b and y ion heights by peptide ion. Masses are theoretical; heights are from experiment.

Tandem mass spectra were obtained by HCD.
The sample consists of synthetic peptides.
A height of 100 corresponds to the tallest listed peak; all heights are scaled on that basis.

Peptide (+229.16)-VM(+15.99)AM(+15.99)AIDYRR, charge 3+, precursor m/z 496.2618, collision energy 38
175.119	20	y1
247.645	100	y3 2+
305.159	4	y4 2+
329.239	8	b1
361.701	3	y5 2+
397.219	6	y6 2+
476.274	5	b2
494.283	5	y3
506.256	2	y8 2+
547.311	9	b3
609.310	5	y4
694.347	1	b4
722.394	1	y5
765.384	1	b5

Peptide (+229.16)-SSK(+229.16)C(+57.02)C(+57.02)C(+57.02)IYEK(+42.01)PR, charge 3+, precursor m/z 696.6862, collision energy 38
175.119	38	y1
272.172	56	y2
317.202	27	b1
381.250	19	b3 2+
404.234	10	b2
442.277	95	y3
461.265	19	b4 2+
541.280	25	b5 2+
571.320	29	y4
621.296	96	b6 2+
677.838	87	b7 2+
734.383	66	y5
759.369	60	b8 2+
823.891	100	b9 2+
842.912	12	y10 2+
847.467	23	y6
886.428	25	y11 2+
908.943	21	b10 2+
957.470	23	b11 2+
1007.498	19	y7
1167.529	13	y8
1327.559	16	y9

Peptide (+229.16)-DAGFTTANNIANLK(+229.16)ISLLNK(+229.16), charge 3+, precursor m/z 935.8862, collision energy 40
345.197	100	b1
376.276	68	y1
416.234	40	b2
473.256	50	b3
490.319	58	y2
603.403	50	y3
620.324	75	b4
637.434	23	y7 2+
693.976	23	y8 2+
716.487	28	y4
721.372	47	b5
750.997	15	y9 2+
786.516	20	y10 2+
803.519	71	y5
822.419	40	b6
893.457	32	b7
900.080	7	y12 2+
916.603	44	y6
945.528	45	b14 2+
957.101	10	y13 2+
1002.070	12	b15 2+
1007.500	36	b8
1045.586	18	b16 2+
1102.128	11	b17 2+
1121.542	56	b9
1234.627	21	b10
1273.861	18	y7
1305.664	9	b11
1419.707	16	b12
1532.791	8	b13
1572.025	8	y10

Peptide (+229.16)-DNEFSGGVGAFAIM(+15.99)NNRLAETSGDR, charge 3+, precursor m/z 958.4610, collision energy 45
175.119	100	y1
290.146	8	y2
345.197	49	b1
347.167	16	y3
368.167	7	y7 2+
434.199	16	y4
459.240	32	b2
502.760	3	y9 2+
535.247	37	y5
559.781	2	y10 2+
588.283	77	b3
616.803	5	y11 2+
664.290	13	y6
690.320	4	y12 2+
735.327	59	y7
822.383	20	b5
848.411	28	y8
879.405	23	b6
936.426	96	b7
1035.495	19	b8
1092.516	39	b9
1163.553	29	b10
1310.621	9	b11
1381.659	4	b12

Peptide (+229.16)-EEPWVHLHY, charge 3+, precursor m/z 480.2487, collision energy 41
182.081	6	y1
285.145	3	y4 2+
319.140	42	y2
359.213	48	b1
432.224	6	y3
488.255	100	b2
504.261	2	b6 2+
569.283	4	y4
585.308	33	b3
668.352	3	y5
771.387	26	b4
854.431	1	y6
870.456	17	b5
1007.515	2	b6

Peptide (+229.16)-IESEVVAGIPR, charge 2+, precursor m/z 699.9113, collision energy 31
272.172	75	y2
343.254	100	b1
385.256	8	y3
442.277	22	y4
472.297	84	b2
513.314	23	y5
559.329	17	b3
612.383	25	y6
688.371	53	b4
711.451	44	y7
787.440	55	b5
840.494	12	y8
886.508	33	b6
927.526	53	y9
957.545	25	b7
1014.567	94	b8
1056.568	91	y10
1127.651	53	b9